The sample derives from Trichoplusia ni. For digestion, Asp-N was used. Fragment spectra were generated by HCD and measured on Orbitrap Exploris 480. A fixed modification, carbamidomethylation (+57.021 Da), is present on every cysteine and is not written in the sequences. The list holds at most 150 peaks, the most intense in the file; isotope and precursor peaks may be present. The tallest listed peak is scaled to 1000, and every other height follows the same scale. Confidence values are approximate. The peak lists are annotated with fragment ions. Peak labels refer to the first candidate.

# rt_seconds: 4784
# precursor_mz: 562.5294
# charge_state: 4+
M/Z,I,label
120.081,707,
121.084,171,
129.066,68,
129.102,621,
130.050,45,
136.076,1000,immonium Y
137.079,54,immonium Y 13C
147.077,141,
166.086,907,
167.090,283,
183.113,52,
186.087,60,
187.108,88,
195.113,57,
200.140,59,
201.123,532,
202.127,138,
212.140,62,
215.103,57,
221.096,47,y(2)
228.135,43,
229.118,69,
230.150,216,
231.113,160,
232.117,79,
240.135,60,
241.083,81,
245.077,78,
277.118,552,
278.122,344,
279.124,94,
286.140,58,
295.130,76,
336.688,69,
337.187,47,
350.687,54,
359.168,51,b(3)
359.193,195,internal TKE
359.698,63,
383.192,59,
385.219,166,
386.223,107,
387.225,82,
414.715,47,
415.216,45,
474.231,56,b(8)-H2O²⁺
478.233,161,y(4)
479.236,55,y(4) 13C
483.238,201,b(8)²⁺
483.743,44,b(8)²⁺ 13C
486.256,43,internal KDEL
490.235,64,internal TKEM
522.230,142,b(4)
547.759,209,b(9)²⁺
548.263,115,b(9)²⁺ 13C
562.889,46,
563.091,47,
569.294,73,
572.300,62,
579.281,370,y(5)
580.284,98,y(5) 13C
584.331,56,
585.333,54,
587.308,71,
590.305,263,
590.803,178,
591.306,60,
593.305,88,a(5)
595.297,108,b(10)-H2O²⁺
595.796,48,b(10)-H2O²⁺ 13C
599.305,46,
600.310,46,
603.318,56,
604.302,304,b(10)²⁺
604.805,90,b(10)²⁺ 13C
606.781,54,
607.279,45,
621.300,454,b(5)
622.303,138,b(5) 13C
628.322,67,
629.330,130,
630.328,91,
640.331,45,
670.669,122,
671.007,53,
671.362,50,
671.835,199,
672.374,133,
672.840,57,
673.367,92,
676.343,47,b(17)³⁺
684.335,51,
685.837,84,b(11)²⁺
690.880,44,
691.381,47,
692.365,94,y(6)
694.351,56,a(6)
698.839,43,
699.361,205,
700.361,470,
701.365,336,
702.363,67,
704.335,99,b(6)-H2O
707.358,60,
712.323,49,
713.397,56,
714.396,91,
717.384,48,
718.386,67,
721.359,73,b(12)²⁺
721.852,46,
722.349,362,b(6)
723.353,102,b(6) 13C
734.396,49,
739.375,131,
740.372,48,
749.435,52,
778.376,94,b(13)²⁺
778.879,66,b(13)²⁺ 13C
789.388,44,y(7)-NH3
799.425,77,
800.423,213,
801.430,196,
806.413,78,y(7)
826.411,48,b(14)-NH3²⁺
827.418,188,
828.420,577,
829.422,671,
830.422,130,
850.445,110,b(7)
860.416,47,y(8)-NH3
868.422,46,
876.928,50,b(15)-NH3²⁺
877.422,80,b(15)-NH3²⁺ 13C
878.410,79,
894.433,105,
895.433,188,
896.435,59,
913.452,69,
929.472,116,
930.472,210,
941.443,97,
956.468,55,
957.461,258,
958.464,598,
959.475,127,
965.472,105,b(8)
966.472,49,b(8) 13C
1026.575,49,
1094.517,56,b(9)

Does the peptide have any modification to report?
No modification to report.

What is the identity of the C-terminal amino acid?
Alanine (A)

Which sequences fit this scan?
#1 DRSYVTKDELYANLTKEMA [0.99]

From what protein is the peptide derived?
Spectrin alpha chain isoform X1 (LOC113494614, A0A7E5VKL6), residues 2395 to 2413.

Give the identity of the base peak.
The signal at m/z 136.076 corresponds to immonium Y, namely the immonium ion of tyrosine.

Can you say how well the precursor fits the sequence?
Against the calculated m/z of 562.5295, the error is -0.2 ppm.